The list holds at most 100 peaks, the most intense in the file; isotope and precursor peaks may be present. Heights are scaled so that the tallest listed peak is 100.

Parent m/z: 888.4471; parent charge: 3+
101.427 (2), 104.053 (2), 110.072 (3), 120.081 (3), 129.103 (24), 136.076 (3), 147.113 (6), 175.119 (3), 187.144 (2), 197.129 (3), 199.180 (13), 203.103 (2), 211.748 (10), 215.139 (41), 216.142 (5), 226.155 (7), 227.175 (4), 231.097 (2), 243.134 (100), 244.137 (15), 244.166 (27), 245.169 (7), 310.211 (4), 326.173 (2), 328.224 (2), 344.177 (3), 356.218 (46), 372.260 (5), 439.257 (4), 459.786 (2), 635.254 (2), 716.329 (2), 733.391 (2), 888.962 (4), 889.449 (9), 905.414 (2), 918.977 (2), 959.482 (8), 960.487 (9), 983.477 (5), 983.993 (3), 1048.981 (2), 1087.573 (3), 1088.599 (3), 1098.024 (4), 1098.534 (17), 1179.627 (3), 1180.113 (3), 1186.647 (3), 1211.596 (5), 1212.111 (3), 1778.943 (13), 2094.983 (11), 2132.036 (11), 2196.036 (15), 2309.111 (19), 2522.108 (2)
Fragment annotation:
b2	243.134
b3	356.218
a2	215.139
y2	244.166
y1-H2O	129.103
b2 isotope	244.137
int. LL-CO	199.180
y8 isotope	960.487
y8	959.482
y2-H2O	226.155
y2 isotope	245.169
y1	147.113
y3	372.260
a2 isotope	216.142
int. LL	227.175
y18 2+	1098.024
imm F	120.081
y9	1087.573
y10	1186.647
int. TE	231.097
int. PEDM[Oxidation]VK	716.329
int. TE-CO	203.103
y6	733.391
a3	328.224
imm M	104.053
Peptide: LELLTEEQFNEMVKPEDM[Oxidation]VKPK
Match probability: 90%
Could also be: none close
Modified residues: oxidation on M18
Chemical formula: C117H191N27O39S2
Theoretical neutral mass: 2662.3234 Da
Error: -1.5 ppm
Intensity explained: 66%
Bond coverage: 10 of 21
Protein match: Fumarate hydratase class II (fumC, P07343)
Position in protein: 440-461
Taxon: Bacillus subtilis
Measured neutral mass: 2662.319 Da
Order not fixed by the main ion series: L1-E2, T5-M12, P15-E16, D17-V19

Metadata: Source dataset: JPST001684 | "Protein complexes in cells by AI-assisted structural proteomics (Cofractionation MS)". Sample species: Bacillus subtilis subsp. subtilis str. 168. Sample conditions: strain: 168. Enzymatic digestion was performed using trypsin. The instrument in this experiment was Q Exactive.